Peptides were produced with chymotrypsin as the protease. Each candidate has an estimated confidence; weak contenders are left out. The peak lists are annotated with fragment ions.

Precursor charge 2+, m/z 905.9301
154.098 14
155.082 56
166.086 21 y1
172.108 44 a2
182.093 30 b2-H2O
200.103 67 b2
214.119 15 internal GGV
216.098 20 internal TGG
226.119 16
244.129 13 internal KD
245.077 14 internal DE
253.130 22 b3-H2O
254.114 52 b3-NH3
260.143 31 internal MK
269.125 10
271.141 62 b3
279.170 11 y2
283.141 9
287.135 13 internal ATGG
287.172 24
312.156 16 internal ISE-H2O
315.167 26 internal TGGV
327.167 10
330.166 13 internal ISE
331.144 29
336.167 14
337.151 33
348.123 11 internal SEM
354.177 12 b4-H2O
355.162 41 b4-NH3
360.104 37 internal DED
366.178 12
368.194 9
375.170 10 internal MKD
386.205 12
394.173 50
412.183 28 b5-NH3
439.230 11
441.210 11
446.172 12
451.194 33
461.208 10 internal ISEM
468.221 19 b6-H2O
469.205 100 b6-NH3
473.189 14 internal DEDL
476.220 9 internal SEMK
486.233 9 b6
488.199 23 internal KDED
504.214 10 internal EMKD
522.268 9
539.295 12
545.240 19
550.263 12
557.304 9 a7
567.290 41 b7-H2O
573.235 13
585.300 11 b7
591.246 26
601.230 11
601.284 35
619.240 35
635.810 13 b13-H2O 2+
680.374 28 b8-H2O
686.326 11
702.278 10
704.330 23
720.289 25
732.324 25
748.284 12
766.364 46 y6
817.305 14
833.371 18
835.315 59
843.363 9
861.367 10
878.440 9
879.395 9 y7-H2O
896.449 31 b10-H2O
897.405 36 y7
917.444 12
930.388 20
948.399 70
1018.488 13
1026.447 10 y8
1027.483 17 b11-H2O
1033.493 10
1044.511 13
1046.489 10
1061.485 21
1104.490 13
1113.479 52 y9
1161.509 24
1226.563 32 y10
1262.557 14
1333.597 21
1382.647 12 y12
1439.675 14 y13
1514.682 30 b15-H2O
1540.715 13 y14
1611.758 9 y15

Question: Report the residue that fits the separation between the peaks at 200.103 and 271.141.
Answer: The gap equals 71.038 and corresponds to alanine (A), which has a residue mass of 71.037.

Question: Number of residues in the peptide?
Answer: The peptide has 17 residues.

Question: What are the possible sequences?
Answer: QAATGGVISEMKDEDLF
Est. probability: 0.99

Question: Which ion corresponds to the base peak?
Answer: m/z 469.205 is labelled b6-NH3, which refers to the first 6 residues (QAATGG), charge 1+ after loss of ammonia.

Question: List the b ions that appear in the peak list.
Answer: b2, b3, b6 and b7.

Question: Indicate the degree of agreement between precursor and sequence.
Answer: The computed m/z is 905.9300; the error is therefore +0.1 ppm.

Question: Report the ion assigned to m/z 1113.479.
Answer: The ion y9 gives the peak at m/z 1113.479; it corresponds to the last 9 residues (SEMKDEDLF), charge 1+.